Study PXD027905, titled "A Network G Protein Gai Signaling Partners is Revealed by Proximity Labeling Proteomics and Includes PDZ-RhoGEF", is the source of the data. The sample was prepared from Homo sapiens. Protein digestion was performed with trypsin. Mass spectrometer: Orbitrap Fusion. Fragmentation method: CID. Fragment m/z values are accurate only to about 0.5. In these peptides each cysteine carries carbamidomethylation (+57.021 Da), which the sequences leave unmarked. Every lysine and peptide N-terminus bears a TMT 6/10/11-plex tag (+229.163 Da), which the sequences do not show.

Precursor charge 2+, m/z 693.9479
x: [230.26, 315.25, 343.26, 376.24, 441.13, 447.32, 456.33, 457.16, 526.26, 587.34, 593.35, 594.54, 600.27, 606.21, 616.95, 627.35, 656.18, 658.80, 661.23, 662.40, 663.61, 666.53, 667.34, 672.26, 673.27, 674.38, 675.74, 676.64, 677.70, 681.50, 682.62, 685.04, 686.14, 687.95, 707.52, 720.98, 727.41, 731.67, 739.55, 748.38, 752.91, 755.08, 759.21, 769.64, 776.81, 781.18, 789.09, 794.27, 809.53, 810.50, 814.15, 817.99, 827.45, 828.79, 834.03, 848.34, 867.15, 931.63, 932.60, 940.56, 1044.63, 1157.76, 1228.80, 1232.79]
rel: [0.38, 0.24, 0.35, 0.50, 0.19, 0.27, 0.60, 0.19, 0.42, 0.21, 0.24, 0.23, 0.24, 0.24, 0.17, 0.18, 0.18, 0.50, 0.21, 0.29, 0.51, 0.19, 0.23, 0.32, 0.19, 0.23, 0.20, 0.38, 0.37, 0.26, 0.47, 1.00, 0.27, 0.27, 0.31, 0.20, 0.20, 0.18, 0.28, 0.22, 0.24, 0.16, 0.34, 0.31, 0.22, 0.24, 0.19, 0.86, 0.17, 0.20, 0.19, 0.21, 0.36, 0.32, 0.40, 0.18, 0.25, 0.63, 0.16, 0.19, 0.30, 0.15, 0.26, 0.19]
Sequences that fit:
* LLHSFLAK (near certain, 99%)
Elemental formula: C61[13C]8H113N13[15N]2O14
Precursor error: +0.9 ppm
Share of listed intensity explained: 31%
Bonds covered: 7 of 7
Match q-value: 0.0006
Neutral mass: 1385.881 Da
Interpreted peaks: 685.04: precursor-H2O++ | 931.63: y6 | 456.33: b2 | 376.24: y1 | 827.45: b5 | 343.26: b1 | 707.52: y4 | 1044.63: y7 | 662.40: b4-H2O | 447.32: y2 | 315.25: a1 | 593.35: b3 | 457.16: b2 M+1 | 940.56: b6 | 809.53: b5-H2O | 932.60: y6 M+1